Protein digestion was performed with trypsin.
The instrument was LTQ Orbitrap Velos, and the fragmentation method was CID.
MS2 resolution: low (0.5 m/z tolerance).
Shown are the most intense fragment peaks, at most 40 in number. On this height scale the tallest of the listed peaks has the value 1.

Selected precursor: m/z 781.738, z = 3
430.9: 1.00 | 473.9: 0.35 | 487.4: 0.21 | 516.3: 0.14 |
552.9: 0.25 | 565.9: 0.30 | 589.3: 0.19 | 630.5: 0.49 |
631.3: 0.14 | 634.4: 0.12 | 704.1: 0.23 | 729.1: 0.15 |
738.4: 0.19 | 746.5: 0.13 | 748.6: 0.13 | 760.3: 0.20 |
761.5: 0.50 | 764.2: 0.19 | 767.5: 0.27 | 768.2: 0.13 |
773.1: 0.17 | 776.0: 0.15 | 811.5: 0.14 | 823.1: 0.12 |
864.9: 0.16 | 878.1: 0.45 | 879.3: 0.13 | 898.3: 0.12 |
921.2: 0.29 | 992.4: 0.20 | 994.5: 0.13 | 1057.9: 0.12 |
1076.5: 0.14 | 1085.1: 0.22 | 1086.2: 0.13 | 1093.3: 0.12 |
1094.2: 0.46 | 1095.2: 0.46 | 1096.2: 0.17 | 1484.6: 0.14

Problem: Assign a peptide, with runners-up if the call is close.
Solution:
#1 (+229.16)-K(+229.16)GTDIMYTGTLDC(+125.05)WR - 99%

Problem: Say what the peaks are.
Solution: 589.3 -> y(3), 704.1 -> y(4), 1076.5 -> y(8), 430.9 -> b(4)(2+), 487.4 -> b(5)(2+), 552.9 -> b(6)(2+), 634.4 -> b(7)(2+), 764.2 -> b(10)(2+), 878.1 -> b(12)(2+), 992.4 -> b(13)(2+), 1085.1 -> b(14)(2+), 811.5 -> b(11)-H2O(2+), 776.0 -> prec-H2O(3+)

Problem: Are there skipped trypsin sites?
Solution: 1; cleavage was missed after K1.

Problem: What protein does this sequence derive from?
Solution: ADP/ATP translocase 2 (Slc25a5, P51881), residues 245 to 259.